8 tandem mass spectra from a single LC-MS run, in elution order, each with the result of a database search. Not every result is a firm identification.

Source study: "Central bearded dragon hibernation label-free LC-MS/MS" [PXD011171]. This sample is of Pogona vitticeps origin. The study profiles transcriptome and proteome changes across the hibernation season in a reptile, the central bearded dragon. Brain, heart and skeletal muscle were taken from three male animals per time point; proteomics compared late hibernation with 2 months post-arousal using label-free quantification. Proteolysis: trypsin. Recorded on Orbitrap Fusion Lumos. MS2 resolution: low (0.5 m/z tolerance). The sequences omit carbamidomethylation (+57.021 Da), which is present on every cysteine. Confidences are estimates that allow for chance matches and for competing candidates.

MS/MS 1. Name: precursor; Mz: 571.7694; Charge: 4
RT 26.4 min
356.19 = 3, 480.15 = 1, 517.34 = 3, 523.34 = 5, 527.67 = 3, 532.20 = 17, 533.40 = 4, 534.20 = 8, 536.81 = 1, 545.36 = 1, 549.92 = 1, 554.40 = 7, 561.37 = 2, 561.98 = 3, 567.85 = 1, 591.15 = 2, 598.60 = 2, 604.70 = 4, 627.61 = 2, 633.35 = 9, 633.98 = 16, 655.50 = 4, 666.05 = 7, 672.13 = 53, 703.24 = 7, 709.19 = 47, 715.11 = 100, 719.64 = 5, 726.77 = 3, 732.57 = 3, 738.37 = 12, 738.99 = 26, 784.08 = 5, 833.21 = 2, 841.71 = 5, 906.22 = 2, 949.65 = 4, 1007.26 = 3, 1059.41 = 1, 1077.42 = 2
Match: not identified

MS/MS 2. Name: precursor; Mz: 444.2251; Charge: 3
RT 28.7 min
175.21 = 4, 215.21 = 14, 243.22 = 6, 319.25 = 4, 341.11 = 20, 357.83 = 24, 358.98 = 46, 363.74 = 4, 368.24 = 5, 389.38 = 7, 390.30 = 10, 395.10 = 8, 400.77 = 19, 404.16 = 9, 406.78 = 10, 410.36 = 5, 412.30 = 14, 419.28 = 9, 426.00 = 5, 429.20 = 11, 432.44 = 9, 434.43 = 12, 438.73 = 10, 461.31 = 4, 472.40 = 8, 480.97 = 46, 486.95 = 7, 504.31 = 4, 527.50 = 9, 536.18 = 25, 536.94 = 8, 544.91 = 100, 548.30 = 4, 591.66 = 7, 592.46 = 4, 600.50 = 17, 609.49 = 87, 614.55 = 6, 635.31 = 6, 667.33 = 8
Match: LEQHRYNASGR
Match confidence: 0.99
Mods: none
Explained intensity: 53%
Bond coverage: 9 of 10
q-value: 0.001
From protein: Cholinephosphotransferase 1 (CHPT1, A0A6J0UAB8)
Order taken from the database: S9-G10
Assigned peaks:
175.21 = 4 y1, 215.21 = 14 a2 or y2-NH3, 243.22 = 6 b2, 319.25 = 4 y3, 341.11 = 20 n/a, 357.83 = 24 n/a, 358.98 = 46 n/a, 363.74 = 4 n/a, 368.24 = 5 n/a, 389.38 = 7 n/a, 390.30 = 10 y4, 395.10 = 8 n/a, 400.77 = 19 n/a, 404.16 = 9 n/a, 406.78 = 10 y10³⁺, 410.36 = 5 n/a, 412.30 = 14 y7²⁺, 419.28 = 9 n/a, 426.00 = 5 n/a, 429.20 = 11 n/a, 432.44 = 9 n/a, 434.43 = 12 n/a, 438.73 = 10 n/a, 461.31 = 4 n/a, 472.40 = 8 n/a, 480.97 = 46 y8²⁺, 486.95 = 7 n/a, 504.31 = 4 y5, 527.50 = 9 n/a, 536.18 = 25 n/a, 536.94 = 8 n/a, 544.91 = 100 y9²⁺, 548.30 = 4 n/a, 591.66 = 7 n/a, 592.46 = 4 n/a, 600.50 = 17 y10-H2O²⁺, 609.49 = 87 y10²⁺, 614.55 = 6 n/a, 635.31 = 6 n/a, 667.33 = 8 y6

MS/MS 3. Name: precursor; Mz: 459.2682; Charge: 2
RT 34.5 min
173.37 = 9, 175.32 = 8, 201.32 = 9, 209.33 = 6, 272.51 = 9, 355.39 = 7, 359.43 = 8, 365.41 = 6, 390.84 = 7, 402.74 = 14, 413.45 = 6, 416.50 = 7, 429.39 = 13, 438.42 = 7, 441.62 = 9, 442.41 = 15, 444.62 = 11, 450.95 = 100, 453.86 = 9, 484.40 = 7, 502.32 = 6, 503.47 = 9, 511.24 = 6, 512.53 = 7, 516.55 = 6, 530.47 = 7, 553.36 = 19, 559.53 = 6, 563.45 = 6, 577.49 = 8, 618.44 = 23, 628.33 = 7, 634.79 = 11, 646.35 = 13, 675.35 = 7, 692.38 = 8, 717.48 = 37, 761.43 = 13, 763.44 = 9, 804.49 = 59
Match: unassigned

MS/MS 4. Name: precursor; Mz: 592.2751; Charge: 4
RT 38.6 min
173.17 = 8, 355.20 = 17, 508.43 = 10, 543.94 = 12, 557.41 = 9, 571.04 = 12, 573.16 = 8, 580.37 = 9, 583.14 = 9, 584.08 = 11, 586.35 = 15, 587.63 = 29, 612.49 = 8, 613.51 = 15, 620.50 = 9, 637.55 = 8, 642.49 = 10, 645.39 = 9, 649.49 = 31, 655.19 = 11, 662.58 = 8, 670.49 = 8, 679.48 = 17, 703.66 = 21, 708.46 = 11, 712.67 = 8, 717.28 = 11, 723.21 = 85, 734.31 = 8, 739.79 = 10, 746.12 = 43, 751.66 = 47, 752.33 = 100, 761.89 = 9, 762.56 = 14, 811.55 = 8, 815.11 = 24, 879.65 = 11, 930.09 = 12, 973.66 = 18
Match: ISGYSTEHSQSSSMSDLTHRR
Match confidence: 0.90
Mods: none
Explained intensity: 35%
Bond coverage: 7 of 20
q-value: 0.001
From protein: Early estrogen-induced gene 1 protein isoform X1 (EEIG1, A0A6J0TKE0)
Order taken from the database: S2-Y4, S9-H19
Assigned peaks:
173.17 = 8 a2, 355.20 = 17 n/a, 508.43 = 10 y8²⁺ or b5, 543.94 = 12 y14³⁺, 557.41 = 9 n/a, 571.04 = 12 n/a, 573.16 = 8 n/a, 580.37 = 9 b11-H2O²⁺, 583.14 = 9 n/a, 584.08 = 11 n/a, 586.35 = 15 n/a, 587.63 = 29 n/a, 612.49 = 8 n/a, 613.51 = 15 n/a, 620.50 = 9 y16³⁺, 637.55 = 8 n/a, 642.49 = 10 n/a, 645.39 = 9 n/a, 649.49 = 31 y17³⁺, 655.19 = 11 n/a, 662.58 = 8 n/a, 670.49 = 8 n/a, 679.48 = 17 b19³⁺, 703.66 = 21 n/a, 708.46 = 11 n/a, 712.67 = 8 n/a, 717.28 = 11 n/a, 723.21 = 85 n/a, 734.31 = 8 n/a, 739.79 = 10 n/a, 746.12 = 43 y13²⁺, 751.66 = 47 y20³⁺, 752.33 = 100 n/a, 761.89 = 9 n/a, 762.56 = 14 n/a, 811.55 = 8 n/a, 815.11 = 24 y14²⁺, 879.65 = 11 y15²⁺, 930.09 = 12 y16²⁺, 973.66 = 18 y17²⁺

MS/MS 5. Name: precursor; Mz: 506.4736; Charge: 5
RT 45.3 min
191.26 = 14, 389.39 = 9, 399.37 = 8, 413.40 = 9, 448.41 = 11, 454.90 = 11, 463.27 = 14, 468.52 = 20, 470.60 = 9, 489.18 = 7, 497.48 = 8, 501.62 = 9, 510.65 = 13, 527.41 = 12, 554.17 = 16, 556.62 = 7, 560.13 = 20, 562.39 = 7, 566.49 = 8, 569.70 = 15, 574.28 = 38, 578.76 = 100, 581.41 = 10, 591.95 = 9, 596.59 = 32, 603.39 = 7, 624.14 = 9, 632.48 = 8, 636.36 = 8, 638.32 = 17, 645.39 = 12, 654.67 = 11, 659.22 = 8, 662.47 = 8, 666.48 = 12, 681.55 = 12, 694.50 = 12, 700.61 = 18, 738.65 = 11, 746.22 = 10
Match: not identified

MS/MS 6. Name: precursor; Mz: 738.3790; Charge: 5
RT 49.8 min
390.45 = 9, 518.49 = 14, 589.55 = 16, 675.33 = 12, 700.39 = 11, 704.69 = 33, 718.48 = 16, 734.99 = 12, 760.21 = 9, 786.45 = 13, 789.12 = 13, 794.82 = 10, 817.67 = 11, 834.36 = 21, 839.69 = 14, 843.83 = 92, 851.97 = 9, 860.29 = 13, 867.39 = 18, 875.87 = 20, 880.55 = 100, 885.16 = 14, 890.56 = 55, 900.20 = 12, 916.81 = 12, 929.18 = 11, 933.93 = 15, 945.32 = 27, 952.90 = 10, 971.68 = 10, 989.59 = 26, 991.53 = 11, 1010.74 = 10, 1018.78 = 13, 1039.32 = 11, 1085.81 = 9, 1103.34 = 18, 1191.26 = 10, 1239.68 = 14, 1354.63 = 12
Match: unidentified

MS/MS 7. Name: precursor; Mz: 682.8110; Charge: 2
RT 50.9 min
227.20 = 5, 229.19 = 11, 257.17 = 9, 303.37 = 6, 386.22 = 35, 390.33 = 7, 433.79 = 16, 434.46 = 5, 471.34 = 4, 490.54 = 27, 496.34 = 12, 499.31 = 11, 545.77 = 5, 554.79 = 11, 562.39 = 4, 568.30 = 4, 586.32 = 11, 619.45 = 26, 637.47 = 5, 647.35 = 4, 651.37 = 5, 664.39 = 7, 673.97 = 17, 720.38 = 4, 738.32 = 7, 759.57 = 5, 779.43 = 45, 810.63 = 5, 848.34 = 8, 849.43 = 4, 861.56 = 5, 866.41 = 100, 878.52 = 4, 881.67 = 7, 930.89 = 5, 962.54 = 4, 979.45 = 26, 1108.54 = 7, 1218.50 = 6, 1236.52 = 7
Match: no peptide assigned

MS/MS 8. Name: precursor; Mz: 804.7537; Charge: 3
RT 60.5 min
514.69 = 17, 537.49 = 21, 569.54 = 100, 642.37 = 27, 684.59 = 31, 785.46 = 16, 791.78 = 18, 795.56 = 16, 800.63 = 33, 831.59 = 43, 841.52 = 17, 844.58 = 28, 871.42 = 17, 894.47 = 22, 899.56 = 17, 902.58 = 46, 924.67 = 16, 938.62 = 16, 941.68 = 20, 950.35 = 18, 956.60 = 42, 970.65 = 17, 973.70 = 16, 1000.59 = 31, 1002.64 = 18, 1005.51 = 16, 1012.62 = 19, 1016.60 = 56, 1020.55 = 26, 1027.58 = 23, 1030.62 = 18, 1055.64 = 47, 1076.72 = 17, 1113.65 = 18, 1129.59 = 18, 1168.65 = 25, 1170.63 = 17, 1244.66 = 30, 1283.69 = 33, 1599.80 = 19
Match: no peptide assigned